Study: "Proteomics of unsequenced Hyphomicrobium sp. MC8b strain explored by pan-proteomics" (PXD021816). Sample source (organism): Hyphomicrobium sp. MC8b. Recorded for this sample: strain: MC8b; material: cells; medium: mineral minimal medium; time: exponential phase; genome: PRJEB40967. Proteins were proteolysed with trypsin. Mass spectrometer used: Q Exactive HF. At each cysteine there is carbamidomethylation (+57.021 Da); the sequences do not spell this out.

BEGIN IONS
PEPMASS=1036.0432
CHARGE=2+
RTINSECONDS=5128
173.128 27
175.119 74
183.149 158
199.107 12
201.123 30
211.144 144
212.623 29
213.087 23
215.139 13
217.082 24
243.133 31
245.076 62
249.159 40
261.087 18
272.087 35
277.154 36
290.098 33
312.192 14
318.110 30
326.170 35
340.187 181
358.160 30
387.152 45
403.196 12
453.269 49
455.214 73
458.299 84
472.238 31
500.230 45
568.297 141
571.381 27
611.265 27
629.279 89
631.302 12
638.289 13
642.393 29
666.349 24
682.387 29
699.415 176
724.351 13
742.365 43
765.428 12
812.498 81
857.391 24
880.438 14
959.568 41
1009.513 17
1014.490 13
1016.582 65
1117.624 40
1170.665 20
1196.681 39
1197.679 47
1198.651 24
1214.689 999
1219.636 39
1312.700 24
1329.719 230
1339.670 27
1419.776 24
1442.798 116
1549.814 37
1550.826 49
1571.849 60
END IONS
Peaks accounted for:
175.119,y1 +R
642.393,y6
699.415,y7 +G
812.498,y8 +I
959.568,y9 +F
1016.582,y10 +G
1117.624,y11 +T
1214.689,y12 +P
1329.719,y13 +D
1442.798,y14 +L
1571.849,y15 +E
290.098,b3 +SSD
387.152,b4 +P
500.230,b5 +L
629.279,b6 +E
742.365,b7 +L
857.391,b8 +D
682.387,y7-NH3
1196.681,y12-H2O
1197.679,y12-NH3
1312.700,y13-NH3
272.087,b3-H2O
611.265,b6-H2O
724.351,b7-H2O
472.238,a5
183.149,internal-PL-CO
199.107,internal-PT
211.144,internal-PL
213.087,internal-DP
215.139,internal-LE-CO
243.133,internal-LE
326.170,internal-DPL
340.187,internal-PLE
358.160,internal-ELD
403.196,internal-PTGF
453.269,internal-PLEL
455.214,internal-DPLE
568.297,internal-PLELD
Proposed peptide: SSDPLELDPTGFIGPSGLLR (confident, 99%)
Modified residues: none
Formula: C92H147N23O31
Monoisotopic mass: 2070.0633 Da
Error: +4.1 ppm
Explained intensity: 82%
Bonds covered: 13 of 19
Protein: Uncharacterized conserved protein, circularly permuted ATPgrasp superfamily (SAMN04488557_3178, A0A1I7NS95)
Position in protein: 296-315
Order taken from the database: S1-D3, P15-L19